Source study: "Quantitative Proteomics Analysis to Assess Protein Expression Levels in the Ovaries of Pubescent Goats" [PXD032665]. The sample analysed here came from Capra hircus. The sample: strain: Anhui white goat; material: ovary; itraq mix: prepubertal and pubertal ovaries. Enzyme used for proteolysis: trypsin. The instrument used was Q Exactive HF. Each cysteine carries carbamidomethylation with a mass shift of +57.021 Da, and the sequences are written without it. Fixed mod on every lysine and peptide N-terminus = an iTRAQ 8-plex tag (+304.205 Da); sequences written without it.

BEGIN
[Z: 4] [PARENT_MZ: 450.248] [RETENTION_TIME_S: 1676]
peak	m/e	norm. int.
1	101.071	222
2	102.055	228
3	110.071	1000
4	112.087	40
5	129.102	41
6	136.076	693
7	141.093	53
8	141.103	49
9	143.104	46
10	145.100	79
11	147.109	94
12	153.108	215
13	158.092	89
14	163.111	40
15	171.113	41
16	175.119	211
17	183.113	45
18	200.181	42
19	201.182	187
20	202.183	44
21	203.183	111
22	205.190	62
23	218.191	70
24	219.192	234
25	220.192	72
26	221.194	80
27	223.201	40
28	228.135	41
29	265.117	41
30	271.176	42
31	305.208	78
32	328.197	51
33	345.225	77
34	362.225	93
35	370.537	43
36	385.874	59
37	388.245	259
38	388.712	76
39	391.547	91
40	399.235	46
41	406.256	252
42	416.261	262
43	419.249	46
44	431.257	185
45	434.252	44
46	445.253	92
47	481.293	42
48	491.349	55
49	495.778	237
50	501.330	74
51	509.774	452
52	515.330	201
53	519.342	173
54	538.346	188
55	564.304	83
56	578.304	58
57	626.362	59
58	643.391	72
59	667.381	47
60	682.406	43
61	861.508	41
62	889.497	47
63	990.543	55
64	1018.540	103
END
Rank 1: EREGLEHQVAGLR
P(correct): 99%
Explained intensity: 49% | Backbone bonds with an ion: 9 of 12 | Measured neutral mass: 1796.963 Da | Order not fixed by the main ion series: R2-G4, G11-L12
Identified fragments: 101.071 is immonium Q, 102.055 is immonium E, 110.071 is immonium H, 112.087 is immonium R-NH3, 158.092 is y1-NH3, 171.113 is int GL, 175.119 is y1, 228.135 is int QV, 271.176 is y2-NH3, 328.197 is y3-NH3, 345.225 is y3, 385.874 is b7^3+, 388.712 is b4^2+, 399.235 is y4-NH3, 406.256 is a1, 416.261 is y4, 434.252 is b1, 445.253 is b5^2+, 509.774 is b6^2+, 515.330 is y5, 578.304 is b7^2+, 626.362 is y6-NH3, 643.391 is y6, 861.508 is a5, 889.497 is b5, 990.543 is a6, 1018.540 is b6